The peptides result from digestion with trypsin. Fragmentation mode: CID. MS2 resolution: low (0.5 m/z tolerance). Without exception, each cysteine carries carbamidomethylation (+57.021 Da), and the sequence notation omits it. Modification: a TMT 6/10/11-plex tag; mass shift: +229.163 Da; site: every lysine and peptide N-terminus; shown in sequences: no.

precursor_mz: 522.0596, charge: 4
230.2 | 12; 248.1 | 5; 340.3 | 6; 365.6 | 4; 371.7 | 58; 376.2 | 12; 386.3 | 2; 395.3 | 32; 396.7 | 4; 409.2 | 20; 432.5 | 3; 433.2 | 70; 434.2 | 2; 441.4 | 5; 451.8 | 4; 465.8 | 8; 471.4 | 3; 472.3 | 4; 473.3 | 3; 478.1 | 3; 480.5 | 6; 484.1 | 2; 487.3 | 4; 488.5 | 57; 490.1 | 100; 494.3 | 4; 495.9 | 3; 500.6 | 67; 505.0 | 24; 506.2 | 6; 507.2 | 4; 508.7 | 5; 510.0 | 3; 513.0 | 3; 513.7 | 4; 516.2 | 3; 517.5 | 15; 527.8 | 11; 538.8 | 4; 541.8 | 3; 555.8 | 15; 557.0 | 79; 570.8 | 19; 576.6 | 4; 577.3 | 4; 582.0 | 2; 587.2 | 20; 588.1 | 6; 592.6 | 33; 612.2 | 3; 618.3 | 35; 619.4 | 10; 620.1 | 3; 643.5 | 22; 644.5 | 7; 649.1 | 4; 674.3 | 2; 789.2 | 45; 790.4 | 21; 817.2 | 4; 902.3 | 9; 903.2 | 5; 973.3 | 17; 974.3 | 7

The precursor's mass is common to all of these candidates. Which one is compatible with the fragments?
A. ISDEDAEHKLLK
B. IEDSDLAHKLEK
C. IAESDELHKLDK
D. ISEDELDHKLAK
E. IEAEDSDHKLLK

Result: B, IEDSDLAHKLEK. In terms of matched b and y ions, the counts are 10 for A, 24 for B, 4 for C, 7 for D and 7 for E.

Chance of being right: 99%
Ions assigned: 376.2 = y1, 395.3 = y6^3, 433.2 = y7^3, 488.5 = y4^2, 490.1 = b9^3, 505.0 = y2, 517.5 = precursor-H2O^4, 527.8 = b10^3, 555.8 = b8^2, 557.0 = y5^2, 570.8 = b11^3, 587.2 = b3, 588.1 = b3 iso1, 592.6 = y6^2, 618.3 = y3, 619.4 = y3 iso1, 674.3 = b4, 789.2 = b5, 790.4 = b5 iso1, 902.3 = b6, 903.2 = b6 iso1, 973.3 = b7, 974.3 = b7 iso1